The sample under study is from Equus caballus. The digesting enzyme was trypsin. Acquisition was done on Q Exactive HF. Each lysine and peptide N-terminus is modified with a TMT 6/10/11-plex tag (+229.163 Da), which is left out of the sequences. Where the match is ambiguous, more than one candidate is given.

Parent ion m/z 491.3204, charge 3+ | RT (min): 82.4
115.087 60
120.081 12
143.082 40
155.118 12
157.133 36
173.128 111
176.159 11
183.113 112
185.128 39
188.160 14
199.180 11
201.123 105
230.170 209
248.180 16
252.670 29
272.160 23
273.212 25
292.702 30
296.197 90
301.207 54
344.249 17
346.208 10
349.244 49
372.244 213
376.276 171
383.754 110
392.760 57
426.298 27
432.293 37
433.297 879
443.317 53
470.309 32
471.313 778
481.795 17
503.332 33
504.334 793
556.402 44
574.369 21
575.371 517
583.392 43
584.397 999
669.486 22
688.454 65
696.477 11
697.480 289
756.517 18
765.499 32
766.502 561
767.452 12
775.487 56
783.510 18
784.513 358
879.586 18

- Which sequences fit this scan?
  AAVLLSLAAGK, 99%

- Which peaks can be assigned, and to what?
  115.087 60 int AA-CO
120.081 12 ?
143.082 40 int AA
155.118 12 ?
157.133 36 int LA-CO
173.128 111 int LS-CO
176.159 11 ?
183.113 112 int LS-H2O
185.128 39 int LA
188.160 14 ?
199.180 11 ?
201.123 105 int LS
230.170 209 intact tag
248.180 16 ?
252.670 29 y3++
272.160 23 int SLA
273.212 25 a1+
292.702 30 ?
296.197 90 ?
301.207 54 b1+
344.249 17 a2+
346.208 10 ?
349.244 49 ?
372.244 213 b2+
376.276 171 y1+
383.754 110 ?
392.760 57 ?
426.298 27 ?
432.293 37 ?
433.297 879 y2+
443.317 53 a3+
470.309 32 ?
471.313 778 b3+
481.795 17 ?
503.332 33 ?
504.334 793 y3+
556.402 44 a4+
574.369 21 ?
575.371 517 y4+
583.392 43 ?
584.397 999 b4+
669.486 22 a5+
688.454 65 y5+
696.477 11 ?
697.480 289 b5+
756.517 18 a6+
765.499 32 ?
766.502 561 b6-H2O+
767.452 12 ?
775.487 56 y6+
783.510 18 ?
784.513 358 b6+
879.586 18 b7-H2O+

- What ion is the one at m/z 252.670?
  The signal at m/z 252.670 is annotated y3++: the last 3 residues (AGK), charge 2+.